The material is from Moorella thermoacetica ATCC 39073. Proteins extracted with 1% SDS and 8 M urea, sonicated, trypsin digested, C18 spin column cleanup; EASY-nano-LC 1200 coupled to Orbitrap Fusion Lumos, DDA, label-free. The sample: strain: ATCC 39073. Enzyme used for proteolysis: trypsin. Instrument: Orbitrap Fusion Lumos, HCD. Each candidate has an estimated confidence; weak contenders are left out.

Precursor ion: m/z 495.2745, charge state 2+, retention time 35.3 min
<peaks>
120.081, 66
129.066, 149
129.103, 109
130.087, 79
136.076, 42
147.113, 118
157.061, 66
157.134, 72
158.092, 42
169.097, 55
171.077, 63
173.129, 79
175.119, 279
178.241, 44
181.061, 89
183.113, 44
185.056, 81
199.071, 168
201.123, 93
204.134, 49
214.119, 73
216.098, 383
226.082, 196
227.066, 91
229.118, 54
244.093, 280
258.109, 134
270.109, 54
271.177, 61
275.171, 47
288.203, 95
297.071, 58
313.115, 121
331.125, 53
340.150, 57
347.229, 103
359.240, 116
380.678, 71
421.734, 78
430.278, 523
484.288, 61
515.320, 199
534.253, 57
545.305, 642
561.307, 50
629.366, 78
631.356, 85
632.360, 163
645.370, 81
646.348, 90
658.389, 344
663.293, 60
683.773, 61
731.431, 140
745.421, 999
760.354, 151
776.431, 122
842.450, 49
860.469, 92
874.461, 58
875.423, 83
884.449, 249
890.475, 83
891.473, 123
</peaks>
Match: VNFNPATVK
Reliability: 90%
Formula: C45H72N12O13
Calculated monoisotopic mass: 988.5342 Da
Error: +0.3 ppm
Measured neutral mass: 988.534 Da
Order taken from the database: P5-A6, T7-V8
Fragment annotation:
<peaks>
120.081, 66 [F immonium]
129.066, 149 [?]
129.103, 109 [y1-H2O]
130.087, 79 [y1-NH3]
136.076, 42 [?]
147.113, 118 [y1]
157.061, 66 [?]
157.134, 72 [?]
158.092, 42 [?]
169.097, 55 [?]
171.077, 63 [?]
173.129, 79 [?]
175.119, 279 [?]
178.241, 44 [?]
181.061, 89 [?]
183.113, 44 [?]
185.056, 81 [?]
199.071, 168 [?]
201.123, 93 [y4-NH3²⁺]
204.134, 49 [?]
214.119, 73 [b2]
216.098, 383 [?]
226.082, 196 [?]
227.066, 91 [?]
229.118, 54 [?]
244.093, 280 [?]
258.109, 134 [?]
270.109, 54 [?]
271.177, 61 [?]
275.171, 47 [?]
288.203, 95 [?]
297.071, 58 [?]
313.115, 121 [?]
331.125, 53 [?]
340.150, 57 [?]
347.229, 103 [y3]
359.240, 116 [?]
380.678, 71 [?]
421.734, 78 [?]
430.278, 523 [?]
484.288, 61 [?]
515.320, 199 [y5]
534.253, 57 [?]
545.305, 642 [?]
561.307, 50 [?]
629.366, 78 [y6]
631.356, 85 [?]
632.360, 163 [?]
645.370, 81 [?]
646.348, 90 [?]
658.389, 344 [?]
663.293, 60 [?]
683.773, 61 [?]
731.431, 140 [?]
745.421, 999 [?]
760.354, 151 [?]
776.431, 122 [y7]
842.450, 49 [?]
860.469, 92 [?]
874.461, 58 [?]
875.423, 83 [?]
884.449, 249 [?]
890.475, 83 [y8]
891.473, 123 [?]
</peaks>
Probably mixed in: NESLDAALR, 2+, precursor 494.75. Ions: 175.119 = y1, 244.093 = b2, 288.203 = y2, 331.125 = b3, 359.240 = y3, 430.278 = y4, 545.305 = y5, 658.389 = y6, 745.421 = y7, 874.461 = y8